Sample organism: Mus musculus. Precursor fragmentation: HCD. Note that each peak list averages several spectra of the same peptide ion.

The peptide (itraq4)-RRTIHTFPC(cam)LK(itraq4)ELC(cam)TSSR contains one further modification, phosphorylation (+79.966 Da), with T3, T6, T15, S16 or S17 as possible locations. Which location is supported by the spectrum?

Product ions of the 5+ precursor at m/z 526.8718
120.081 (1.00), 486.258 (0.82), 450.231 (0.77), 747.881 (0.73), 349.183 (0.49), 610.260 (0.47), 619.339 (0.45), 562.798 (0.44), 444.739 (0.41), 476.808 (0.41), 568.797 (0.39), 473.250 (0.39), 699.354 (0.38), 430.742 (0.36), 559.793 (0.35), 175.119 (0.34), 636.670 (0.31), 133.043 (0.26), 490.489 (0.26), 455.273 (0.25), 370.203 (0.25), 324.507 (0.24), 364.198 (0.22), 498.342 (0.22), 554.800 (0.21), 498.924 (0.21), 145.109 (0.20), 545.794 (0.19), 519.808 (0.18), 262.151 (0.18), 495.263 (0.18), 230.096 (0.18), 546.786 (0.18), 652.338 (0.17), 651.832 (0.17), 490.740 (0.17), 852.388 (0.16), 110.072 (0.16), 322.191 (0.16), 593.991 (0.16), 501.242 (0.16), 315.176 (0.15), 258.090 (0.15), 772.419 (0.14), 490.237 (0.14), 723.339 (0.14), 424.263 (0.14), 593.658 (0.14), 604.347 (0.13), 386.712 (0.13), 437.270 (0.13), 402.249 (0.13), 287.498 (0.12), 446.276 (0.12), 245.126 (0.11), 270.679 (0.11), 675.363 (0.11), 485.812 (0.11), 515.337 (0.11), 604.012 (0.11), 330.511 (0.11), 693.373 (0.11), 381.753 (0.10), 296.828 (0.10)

Modified at T3: (itraq4)-RRT(ph)IHTFPC(cam)LK(itraq4)ELC(cam)TSSR. With the modification on T3 there is a fit to b5+++ at 296.828 and b5++ at 444.739; with it on T6 there is not. Judged by y4+ at 450.231, y5+ at 610.260 and y11++ at 747.881, the fit is to T3 and not to T15. Supporting ion data: y3+ at 349.183, y4+ at 450.231 and y11++ at 747.881. Fit: T3, not S16.

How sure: confident
Ions assigned: 120.081 -> immonium F, 486.258 -> b6-H2O++, 450.231 -> y4+, 747.881 -> y11++, 349.183 -> y3+, 610.260 -> y5+, 619.339 -> y9++, 562.798 -> y8++, 444.739 -> b5++, 568.797 -> b7++, 699.354 -> y10++, 559.793 -> b7-H2O++, 175.119 -> y1+, 636.670 -> b12+++, 133.043 -> immonium C(cam), 498.924 -> y11+++, 145.109 -> whole tag, 519.808 -> b7-H3PO4++, 262.151 -> y2+, 495.263 -> b6++, 230.096 -> internal PC(cam)-CO, 852.388 -> y7+, 110.072 -> immonium H, 593.991 -> b11+++ isotope, 258.090 -> internal PC(cam), 772.419 -> internal PC(cam)LK(itraq4)E, 593.658 -> b11+++, 402.249 -> internal K(itraq4)E, 446.276 -> b6-H3PO4++, 245.126 -> y2-NH3+, 270.679 -> b3-H3PO4++, 675.363 -> internal C(cam)LK(itraq4)E, 515.337 -> internal LK(itraq4)E, 330.511 -> b6+++, 296.828 -> b5+++